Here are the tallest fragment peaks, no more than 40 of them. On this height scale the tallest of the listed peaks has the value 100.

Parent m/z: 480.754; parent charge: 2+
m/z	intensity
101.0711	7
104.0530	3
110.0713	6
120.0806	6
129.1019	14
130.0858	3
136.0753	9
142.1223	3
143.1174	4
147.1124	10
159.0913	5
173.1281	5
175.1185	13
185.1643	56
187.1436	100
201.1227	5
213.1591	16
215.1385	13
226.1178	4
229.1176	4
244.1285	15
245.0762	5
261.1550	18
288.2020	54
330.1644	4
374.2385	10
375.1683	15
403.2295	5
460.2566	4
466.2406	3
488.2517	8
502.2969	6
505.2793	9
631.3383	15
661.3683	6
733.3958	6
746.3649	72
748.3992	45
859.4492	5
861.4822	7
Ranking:
- TLDEVDLR (0.99)
Formula: C40H69N11O16 | Calculated monoisotopic mass: 959.4924 Da | Cleavages seen: 7 of 7 | Order taken from the database: none
Matched peaks:
101.0711	7	n/a
104.0530	3	n/a
110.0713	6	n/a
120.0806	6	n/a
129.1019	14	n/a
130.0858	3	n/a
136.0753	9	n/a
142.1223	3	n/a
143.1174	4	n/a
147.1124	10	n/a
159.0913	5	n/a
173.1281	5	n/a
175.1185	13	y1
185.1643	56	n/a
187.1436	100	a2
201.1227	5	internal-LD-CO
213.1591	16	n/a
215.1385	13	b2
226.1178	4	n/a
229.1176	4	internal-LD
244.1285	15	n/a
245.0762	5	internal-DE
261.1550	18	n/a
288.2020	54	y2
330.1644	4	b3
374.2385	10	n/a
375.1683	15	n/a
403.2295	5	y3
460.2566	4	n/a
466.2406	3	n/a
488.2517	8	n/a
502.2969	6	y4
505.2793	9	n/a
631.3383	15	y5
661.3683	6	n/a
733.3958	6	n/a
746.3649	72	y6
748.3992	45	n/a
859.4492	5	y7
861.4822	7	n/a
Looks chimeric with: VLSGVMINK [z=2] - y1 147.1124, b2 213.1591, y2 261.1550, y3 374.2385, y4 505.2793, y6 661.3683, y7 748.3992, y8 861.4822

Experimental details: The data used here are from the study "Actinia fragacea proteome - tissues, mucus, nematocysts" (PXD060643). Derived from Actinia fragacea. Sample conditions: material: nematocysts; extract: SDT buffer protein extract, trypsin digest. Enzyme used for proteolysis: trypsin. The instrument in this experiment was Q Exactive HF.